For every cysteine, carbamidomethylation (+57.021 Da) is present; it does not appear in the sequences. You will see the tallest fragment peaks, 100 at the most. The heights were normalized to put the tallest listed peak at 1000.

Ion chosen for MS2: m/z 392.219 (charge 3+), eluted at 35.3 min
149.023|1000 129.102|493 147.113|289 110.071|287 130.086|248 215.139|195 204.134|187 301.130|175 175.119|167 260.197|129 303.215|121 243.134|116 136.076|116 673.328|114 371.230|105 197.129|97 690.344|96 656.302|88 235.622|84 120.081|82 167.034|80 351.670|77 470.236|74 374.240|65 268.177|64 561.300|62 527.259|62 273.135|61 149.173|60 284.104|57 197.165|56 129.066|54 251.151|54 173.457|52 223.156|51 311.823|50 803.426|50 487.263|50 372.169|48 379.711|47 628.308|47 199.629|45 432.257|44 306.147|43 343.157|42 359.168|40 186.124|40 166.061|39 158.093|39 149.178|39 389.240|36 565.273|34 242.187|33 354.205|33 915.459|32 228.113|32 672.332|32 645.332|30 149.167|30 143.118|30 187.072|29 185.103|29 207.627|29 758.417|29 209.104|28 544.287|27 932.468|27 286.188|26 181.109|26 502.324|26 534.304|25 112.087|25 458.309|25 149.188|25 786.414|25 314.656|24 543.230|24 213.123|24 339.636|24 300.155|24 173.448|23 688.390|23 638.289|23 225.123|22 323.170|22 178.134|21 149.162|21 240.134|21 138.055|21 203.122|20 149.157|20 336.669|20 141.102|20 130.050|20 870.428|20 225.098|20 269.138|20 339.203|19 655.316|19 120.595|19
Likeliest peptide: KRSN[+0.9840]GEIELK, very likely
PTMs: deamidation on N4; Monoisotopic mass: 1173.6354 Da; Matched intensity: 31%; Backbone bonds with an ion: 6 of 9; Source protein: Sialic acid-binding periplasmic protein SiaP (siaP, D5RBC6); Position in protein: 52-61; Taxon: Fusobacterium nucleatum
Ion assignments:
y1-H2O: 129.102
y1: 147.113
y1-NH3: 130.086
y2: 260.197
b6: 673.328
y3-H2O: 371.230
b6-NH3: 656.302
b4-NH3 2+: 235.622
b4-NH3: 470.236
b2-NH3: 268.177
b5-NH3: 527.259
b4: 487.263
RSN[+0.9840] internal: 359.168
y3: 389.240
y2-H2O: 242.187
b8: 915.459
a6: 645.332
a7: 758.417
b5: 544.287
y4: 502.324
immonium R-NH3: 112.087
b7: 786.414
GEI internal: 300.155
y6: 688.390
b6-H2O: 655.316

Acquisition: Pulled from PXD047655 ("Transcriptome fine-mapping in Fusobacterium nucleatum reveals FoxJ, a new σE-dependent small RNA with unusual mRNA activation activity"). The analysed material came from Fusobacterium nucleatum subsp. nucleatum ATCC 23726. Sample details: strain: ATCC 23726; material: cells; genome: NZ_CP028109.1. Proteins were cut into peptides with trypsin. Precursors were fragmented using HCD; instrument: Orbitrap Fusion.